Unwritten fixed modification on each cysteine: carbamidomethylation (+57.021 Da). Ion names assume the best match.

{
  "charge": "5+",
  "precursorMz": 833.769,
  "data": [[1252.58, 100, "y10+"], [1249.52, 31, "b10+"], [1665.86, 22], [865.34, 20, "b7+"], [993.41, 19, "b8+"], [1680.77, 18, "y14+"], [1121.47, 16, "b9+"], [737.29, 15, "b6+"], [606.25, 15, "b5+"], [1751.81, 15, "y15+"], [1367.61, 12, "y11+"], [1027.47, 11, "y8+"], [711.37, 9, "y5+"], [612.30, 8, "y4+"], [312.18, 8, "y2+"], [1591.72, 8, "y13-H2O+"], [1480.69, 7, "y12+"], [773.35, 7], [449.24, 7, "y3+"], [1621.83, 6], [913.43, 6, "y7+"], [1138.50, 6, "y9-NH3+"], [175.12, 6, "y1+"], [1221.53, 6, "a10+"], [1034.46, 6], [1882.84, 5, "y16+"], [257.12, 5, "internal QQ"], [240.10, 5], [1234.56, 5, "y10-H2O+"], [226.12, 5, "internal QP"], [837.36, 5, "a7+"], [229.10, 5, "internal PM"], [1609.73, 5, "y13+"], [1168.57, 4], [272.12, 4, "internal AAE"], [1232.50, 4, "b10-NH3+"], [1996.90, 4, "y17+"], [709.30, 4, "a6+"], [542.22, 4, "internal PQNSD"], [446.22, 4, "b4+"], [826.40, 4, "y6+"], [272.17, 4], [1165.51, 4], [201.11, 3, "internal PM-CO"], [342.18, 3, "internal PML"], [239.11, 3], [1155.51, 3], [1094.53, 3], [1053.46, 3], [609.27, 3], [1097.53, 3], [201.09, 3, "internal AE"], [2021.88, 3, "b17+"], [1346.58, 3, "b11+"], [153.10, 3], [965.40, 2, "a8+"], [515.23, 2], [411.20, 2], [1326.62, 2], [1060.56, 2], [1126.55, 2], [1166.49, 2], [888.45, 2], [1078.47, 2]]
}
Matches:
#1 RGTMCMQQQQPMLSTQDFNMAAEIDPQNSDVYHHR | confident, 99%
Modifications: only the fixed ones
Chemical formula: C171H266N54O58S5
Explained intensity: 81%
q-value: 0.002
Precursor neutral mass: 4163.809 Da

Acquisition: Sample source (organism): Cricetulus griseus. Sample conditions: strain: CHO cells; material: cells; extract: membrane fraction. Proteins were subjected to digestion with trypsin. Data acquired on Q Exactive HF. Processing: isotope clusters collapsed and converted to charge 1; other peaks left as measured.